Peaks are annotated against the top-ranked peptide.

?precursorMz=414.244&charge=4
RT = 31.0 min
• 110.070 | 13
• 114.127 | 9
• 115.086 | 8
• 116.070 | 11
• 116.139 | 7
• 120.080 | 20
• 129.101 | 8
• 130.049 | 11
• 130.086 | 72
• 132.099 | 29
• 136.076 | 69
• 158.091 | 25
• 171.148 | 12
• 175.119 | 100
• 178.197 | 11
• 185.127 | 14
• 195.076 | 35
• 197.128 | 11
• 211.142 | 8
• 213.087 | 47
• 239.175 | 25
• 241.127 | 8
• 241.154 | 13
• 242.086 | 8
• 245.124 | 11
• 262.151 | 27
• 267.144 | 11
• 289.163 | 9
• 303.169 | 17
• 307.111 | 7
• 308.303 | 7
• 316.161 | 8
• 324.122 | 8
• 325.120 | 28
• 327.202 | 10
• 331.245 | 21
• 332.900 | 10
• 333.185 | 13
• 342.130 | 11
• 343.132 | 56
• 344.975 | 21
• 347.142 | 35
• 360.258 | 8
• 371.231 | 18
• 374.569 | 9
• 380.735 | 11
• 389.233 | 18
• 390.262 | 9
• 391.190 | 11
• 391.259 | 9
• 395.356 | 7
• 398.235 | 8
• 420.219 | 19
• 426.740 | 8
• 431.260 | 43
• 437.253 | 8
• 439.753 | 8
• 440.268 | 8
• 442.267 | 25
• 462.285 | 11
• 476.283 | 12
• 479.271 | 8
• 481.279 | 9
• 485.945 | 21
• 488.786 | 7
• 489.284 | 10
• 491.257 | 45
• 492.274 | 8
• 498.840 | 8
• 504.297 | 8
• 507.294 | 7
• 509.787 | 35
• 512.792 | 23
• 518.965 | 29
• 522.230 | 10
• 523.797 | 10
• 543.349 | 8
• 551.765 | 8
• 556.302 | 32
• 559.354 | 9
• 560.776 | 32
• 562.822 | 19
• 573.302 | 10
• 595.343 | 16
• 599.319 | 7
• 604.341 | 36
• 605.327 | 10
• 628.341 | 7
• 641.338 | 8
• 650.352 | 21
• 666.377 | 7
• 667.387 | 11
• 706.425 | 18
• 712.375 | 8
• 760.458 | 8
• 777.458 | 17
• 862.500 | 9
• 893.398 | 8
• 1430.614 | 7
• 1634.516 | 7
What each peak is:
mz,ion
175.119,y(1) +R
262.151,y(2) +S
333.185,y(3) +A
420.219,y(4) +S
491.257,y(5) +A
604.341,y(6) +I
760.458,y(7) +K(+28.03)
380.735,y(7)^2+
431.260,y(8)^2+ +T
512.792,y(9)^2+ +Y
556.302,y(10)^2+ +S
650.352,y(12)^2+ +ST
485.945,y(13)^3+ +K(+28.03)
518.965,y(14)^3+ +V
543.349,b(5)
158.091,y(1)-NH3
245.124,y(2)-NH3
316.161,y(3)-NH3
641.338,y(12)-H2O^2+
171.148,a(2)
136.076,Y immonium
Proposed sequence: VVK(+28.03)STSYTK(+28.03)IASASR
Match confidence: 0.85
Elemental formula: C73H128N20O23
Calculated monoisotopic mass: 1652.9461 Da
Intensity explained: 34%
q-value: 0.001
Protein's organism: Mus musculus
Observed mass: 1652.947 Da
Order taken from the database: S4-T5

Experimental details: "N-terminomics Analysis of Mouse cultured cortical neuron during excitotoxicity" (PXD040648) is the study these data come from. Sampled organism(s): Mus musculus. Digested with trypsin. Instrument = LTQ Orbitrap; fragmentation = HCD.